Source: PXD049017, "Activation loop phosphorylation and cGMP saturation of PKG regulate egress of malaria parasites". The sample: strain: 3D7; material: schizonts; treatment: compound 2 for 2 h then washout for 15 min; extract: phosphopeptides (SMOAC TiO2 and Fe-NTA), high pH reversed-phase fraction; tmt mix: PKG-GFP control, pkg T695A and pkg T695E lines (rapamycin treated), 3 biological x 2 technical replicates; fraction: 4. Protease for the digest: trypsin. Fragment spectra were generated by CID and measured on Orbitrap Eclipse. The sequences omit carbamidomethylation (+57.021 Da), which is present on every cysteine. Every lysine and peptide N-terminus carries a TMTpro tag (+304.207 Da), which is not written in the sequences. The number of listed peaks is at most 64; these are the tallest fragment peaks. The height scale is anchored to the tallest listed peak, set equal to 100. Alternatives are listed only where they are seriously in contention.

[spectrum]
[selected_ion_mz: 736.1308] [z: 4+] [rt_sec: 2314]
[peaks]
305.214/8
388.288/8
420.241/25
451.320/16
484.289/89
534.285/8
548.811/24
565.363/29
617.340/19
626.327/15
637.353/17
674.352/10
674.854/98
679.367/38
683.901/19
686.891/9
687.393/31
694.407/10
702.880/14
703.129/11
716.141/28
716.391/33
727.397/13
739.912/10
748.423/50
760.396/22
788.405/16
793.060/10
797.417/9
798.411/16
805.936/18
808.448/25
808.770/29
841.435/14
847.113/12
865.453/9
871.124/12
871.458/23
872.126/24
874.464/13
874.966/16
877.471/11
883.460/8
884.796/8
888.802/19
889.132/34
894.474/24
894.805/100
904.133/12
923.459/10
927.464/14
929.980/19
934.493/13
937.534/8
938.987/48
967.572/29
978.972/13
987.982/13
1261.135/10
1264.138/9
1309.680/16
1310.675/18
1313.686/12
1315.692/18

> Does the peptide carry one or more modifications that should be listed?
Yes. What should be reported: phosphorylation on S10.

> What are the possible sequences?
DKDEHDEKGS[Phospho]NENK
ID confidence: 99%

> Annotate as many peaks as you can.
- cleaved tag, 305.214
- b1, 420.241
- y1, 451.320
- b3^2, 484.289
- b4^2, 548.811
- y2, 565.363
- b5^2, 617.340
- b8^3, 637.353
- b6^2, 674.854
- y7-H3PO4^2, 683.901
- y3, 694.407
- y8-H3PO4^2, 748.423
- y8-H2O^2, 788.405
- b12^3, 793.060
- y8^2, 797.417
- y9-H3PO4^2, 805.936
- y4, 808.448
- y13^3, 841.435
- y10-H3PO4^2, 874.464
- y10-H3PO4^2 isotope, 874.966
- y5-H3PO4, 877.471
- y10^2, 923.459
- y6-H3PO4, 934.493
- y11-H3PO4^2, 938.987
- b3, 967.572
- y11-H2O^2, 978.972
- y11^2, 987.982

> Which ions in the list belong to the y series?
y1, y2, y3, y4, y8, y10, y11 and y13.

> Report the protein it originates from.
Polyadenylate-binding protein-interacting protein 1, putative (PF3D7_1107300, Q8IIS9), residues 325 to 338.